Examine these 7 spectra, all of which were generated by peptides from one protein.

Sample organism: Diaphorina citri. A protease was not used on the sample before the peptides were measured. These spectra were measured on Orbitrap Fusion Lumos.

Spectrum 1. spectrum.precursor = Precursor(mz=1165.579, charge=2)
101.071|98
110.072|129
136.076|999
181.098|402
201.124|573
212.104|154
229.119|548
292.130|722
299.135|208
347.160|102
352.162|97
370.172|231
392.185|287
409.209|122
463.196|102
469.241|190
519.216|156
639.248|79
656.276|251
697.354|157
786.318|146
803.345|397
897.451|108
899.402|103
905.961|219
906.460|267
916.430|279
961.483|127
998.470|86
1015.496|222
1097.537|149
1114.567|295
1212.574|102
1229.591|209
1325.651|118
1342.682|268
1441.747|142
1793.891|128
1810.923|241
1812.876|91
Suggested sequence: DIYQPNSAVLDVVIFHRDDN
Estimated confidence: 99%
Ion assignments:
imm(Q): 101.071
imm(H): 110.072
imm(Y): 136.076
a(2): 201.124
PN internal: 212.104
b(2): 229.119
YQ internal: 292.130
PNS internal: 299.135
PNSA internal: 370.172
b(3): 392.185
PNSAV internal: 469.241
y(4): 519.216
y(5)-NH3: 639.248
y(5): 656.276
y(6)-NH3: 786.318
y(6): 803.345
y(7)-NH3: 899.402
y(16)^2+: 905.961
y(16)^2+ isotope: 906.460
y(7): 916.430
y(17)-NH3^2+: 961.483
y(8)-NH3: 998.470
y(8): 1015.496
y(9)-NH3: 1097.537
y(9): 1114.567
y(10)-NH3: 1212.574
y(10): 1229.591
y(11)-NH3: 1325.651
y(11): 1342.682
y(12): 1441.747
y(16): 1810.923

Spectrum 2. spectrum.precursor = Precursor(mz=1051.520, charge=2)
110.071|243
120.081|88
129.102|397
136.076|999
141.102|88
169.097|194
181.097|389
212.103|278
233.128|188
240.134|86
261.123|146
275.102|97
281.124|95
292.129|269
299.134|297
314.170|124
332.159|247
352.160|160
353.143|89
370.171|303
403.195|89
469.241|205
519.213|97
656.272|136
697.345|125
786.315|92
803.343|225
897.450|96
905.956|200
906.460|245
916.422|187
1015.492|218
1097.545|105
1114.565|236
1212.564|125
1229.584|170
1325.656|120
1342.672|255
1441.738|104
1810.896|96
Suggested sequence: YQPNSAVLDVVIFHRDDN
Estimated confidence: 99%
Ion assignments:
imm(H): 110.071
imm(F): 120.081
imm(Y): 136.076
PN internal: 212.103
b(2)-NH3: 275.102
PNS-H2O internal: 281.124
b(2): 292.129
PNS internal: 299.134
DVV internal: 314.170
PNSA internal: 370.171
PNSAV internal: 469.241
y(4): 519.213
y(5): 656.272
y(6)-NH3: 786.315
y(6): 803.343
y(16)-NH3^2+: 897.450
y(16)^2+: 905.956
y(16)^2+ isotope: 906.460
y(7): 916.422
y(8): 1015.492
y(9)-NH3: 1097.545
y(9): 1114.565
y(10)-NH3: 1212.564
y(10): 1229.584
y(11)-NH3: 1325.656
y(11): 1342.672
y(12): 1441.738
y(16): 1810.896

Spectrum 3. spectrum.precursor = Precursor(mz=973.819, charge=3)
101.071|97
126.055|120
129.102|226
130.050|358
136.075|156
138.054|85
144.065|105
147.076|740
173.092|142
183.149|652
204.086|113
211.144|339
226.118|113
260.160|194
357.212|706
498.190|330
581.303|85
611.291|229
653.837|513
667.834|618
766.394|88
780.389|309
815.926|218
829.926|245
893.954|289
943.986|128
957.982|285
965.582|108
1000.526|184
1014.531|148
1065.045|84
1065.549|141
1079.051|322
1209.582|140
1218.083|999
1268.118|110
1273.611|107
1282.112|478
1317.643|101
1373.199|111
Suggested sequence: RYNLERMSNGLPQVQQIEYDQPIQ
Estimated confidence: 99%
Ion assignments:
imm(Q): 101.071
y(1)-NH3: 130.050
imm(Y): 136.075
y(1): 147.076
LP-CO internal: 183.149
LP internal: 211.144
PQ internal: 226.118
y(2): 260.160
y(3): 357.212
PQVQQ internal: 581.303
b(10)^2+: 611.291
b(11)^2+: 667.834
b(13)^2+: 780.389
b(14)^2+: 829.926
b(15)^2+: 893.954
b(16)^2+: 957.982
b(17)^2+: 1014.531
b(18)^2+: 1079.051
b(20)-NH3^2+: 1209.582
b(20)^2+: 1218.083
b(21)-NH3^2+: 1273.611
b(21)^2+: 1282.112
b(11)-NH3: 1317.643

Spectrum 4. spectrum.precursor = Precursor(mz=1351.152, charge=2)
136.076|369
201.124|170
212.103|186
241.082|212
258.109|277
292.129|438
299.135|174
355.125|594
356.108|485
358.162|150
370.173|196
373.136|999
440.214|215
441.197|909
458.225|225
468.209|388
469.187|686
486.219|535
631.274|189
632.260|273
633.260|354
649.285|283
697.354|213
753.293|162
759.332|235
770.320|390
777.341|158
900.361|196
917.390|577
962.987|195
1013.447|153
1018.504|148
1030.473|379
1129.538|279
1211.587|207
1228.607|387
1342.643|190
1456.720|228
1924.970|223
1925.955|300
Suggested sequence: QEDIYQPNSAVLDVVIFHRDDNN
Estimated confidence: 99%
Ion assignments:
imm(Y): 136.076
PN internal: 212.103
b(2)-NH3: 241.082
b(2): 258.109
YQ internal: 292.129
PNS internal: 299.135
b(3)-H2O: 355.125
b(3)-NH3: 356.108
EDI internal: 358.162
PNSA internal: 370.173
b(3): 373.136
a(4): 458.225
b(4)-H2O: 468.209
b(4): 486.219
b(5)-H2O: 631.274
b(5)-NH3: 632.260
y(5): 633.260
b(5): 649.285
y(6)-NH3: 753.293
b(6)-H2O: 759.332
y(6): 770.320
b(6): 777.341
y(7)-NH3: 900.361
y(7): 917.390
y(17)^2+: 962.987
y(8)-NH3: 1013.447
y(18)-NH3^2+: 1018.504
y(8): 1030.473
y(9): 1129.538
y(10)-NH3: 1211.587
y(10): 1228.607
p-NH3^2+: 1342.643
y(12): 1456.720
y(17): 1924.970

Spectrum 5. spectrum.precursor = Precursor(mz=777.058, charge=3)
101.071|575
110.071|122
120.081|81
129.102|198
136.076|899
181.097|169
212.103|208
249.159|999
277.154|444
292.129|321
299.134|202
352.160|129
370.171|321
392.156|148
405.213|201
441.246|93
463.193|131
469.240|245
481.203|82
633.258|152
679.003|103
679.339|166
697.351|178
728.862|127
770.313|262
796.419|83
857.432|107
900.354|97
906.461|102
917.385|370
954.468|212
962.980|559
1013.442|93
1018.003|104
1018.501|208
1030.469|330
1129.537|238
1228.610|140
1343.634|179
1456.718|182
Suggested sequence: IYQPNSAVLDVVIFHRDDNN
Estimated confidence: 99%
Ion assignments:
imm(Q): 101.071
imm(H): 110.071
imm(F): 120.081
imm(Y): 136.076
PN internal: 212.103
a(2): 249.159
b(2): 277.154
YQ internal: 292.129
PNS internal: 299.134
PNSA internal: 370.171
b(3): 405.213
PNSAV internal: 469.240
y(5): 633.258
y(12)^2+: 728.862
y(6): 770.313
y(15)^2+: 857.432
y(7)-NH3: 900.354
y(7): 917.385
y(17)-NH3^2+: 954.468
y(17)^2+: 962.980
y(8)-NH3: 1013.442
y(18)-H2O^2+: 1018.003
y(18)-NH3^2+: 1018.501
y(8): 1030.469
y(9): 1129.537
y(10): 1228.610
y(11): 1343.634
y(12): 1456.718

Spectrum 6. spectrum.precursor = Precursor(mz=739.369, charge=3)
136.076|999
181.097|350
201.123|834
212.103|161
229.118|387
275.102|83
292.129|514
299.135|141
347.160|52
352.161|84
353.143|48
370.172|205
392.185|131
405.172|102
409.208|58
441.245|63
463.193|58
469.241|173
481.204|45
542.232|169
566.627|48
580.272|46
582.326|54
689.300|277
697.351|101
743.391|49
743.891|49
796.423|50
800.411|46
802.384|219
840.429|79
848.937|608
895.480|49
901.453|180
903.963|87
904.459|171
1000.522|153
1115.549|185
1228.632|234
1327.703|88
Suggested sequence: DIYQPNSAVLDVVIFHRDD
Estimated confidence: 99%
Ion assignments:
imm(Y): 136.076
a(2): 201.123
PN internal: 212.103
b(2): 229.118
YQ internal: 292.129
PNS internal: 299.135
PNSA internal: 370.172
b(3): 392.185
y(3): 405.172
PNSAV internal: 469.241
y(4): 542.232
PNSAVL internal: 582.326
y(5): 689.300
y(13)^2+: 743.391
y(13)^2+ isotope: 743.891
y(14)^2+: 800.411
y(6): 802.384
y(15)-NH3^2+: 840.429
y(15)^2+: 848.937
y(7): 901.453
y(16)-H2O^2+: 903.963
y(16)-NH3^2+: 904.459
y(8): 1000.522
y(9): 1115.549
y(10): 1228.632
y(11): 1327.703

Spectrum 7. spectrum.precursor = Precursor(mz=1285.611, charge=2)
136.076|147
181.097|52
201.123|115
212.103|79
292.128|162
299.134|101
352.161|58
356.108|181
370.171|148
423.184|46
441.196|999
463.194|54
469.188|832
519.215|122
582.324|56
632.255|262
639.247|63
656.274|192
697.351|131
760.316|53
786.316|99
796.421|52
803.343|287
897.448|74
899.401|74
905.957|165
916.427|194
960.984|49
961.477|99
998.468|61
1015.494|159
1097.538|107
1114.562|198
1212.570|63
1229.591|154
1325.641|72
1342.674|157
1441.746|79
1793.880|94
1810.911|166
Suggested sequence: (-17.03)-QEDIYQPNSAVLDVVIFHRDDN
Estimated confidence: 99%
Ion assignments:
imm(Y): 136.076
PN internal: 212.103
YQ internal: 292.128
PNS internal: 299.134
b(3): 356.108
PNSA internal: 370.171
a(4): 441.196
b(4): 469.188
y(4): 519.215
PNSAVL internal: 582.324
b(5): 632.255
y(5)-NH3: 639.247
y(5): 656.274
b(6): 760.316
y(6)-NH3: 786.316
y(6): 803.343
y(16)-NH3^2+: 897.448
y(7)-NH3: 899.401
y(16)^2+: 905.957
y(7): 916.427
y(17)-H2O^2+: 960.984
y(17)-NH3^2+: 961.477
y(8)-NH3: 998.468
y(8): 1015.494
y(9)-NH3: 1097.538
y(9): 1114.562
y(10)-NH3: 1212.570
y(10): 1229.591
y(11)-NH3: 1325.641
y(11): 1342.674
y(12): 1441.746
y(16)-NH3: 1793.880
y(16): 1810.911

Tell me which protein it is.
Allergen Cr-PI (LOC103514781, A0A1S4EI64).

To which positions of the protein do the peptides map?
RYNLERMSNGLPQVQQIEYDQPIQ (386-409), QEDIYQPNSAVLDVVIFHRDDN (992-1013), QEDIYQPNSAVLDVVIFHRDDNN (992-1014), DIYQPNSAVLDVVIFHRDD (994-1012), DIYQPNSAVLDVVIFHRDDN (994-1013), IYQPNSAVLDVVIFHRDDNN (995-1014), YQPNSAVLDVVIFHRDDN (996-1013).

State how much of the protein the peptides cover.
47 of 1078 amino acid residues (4%).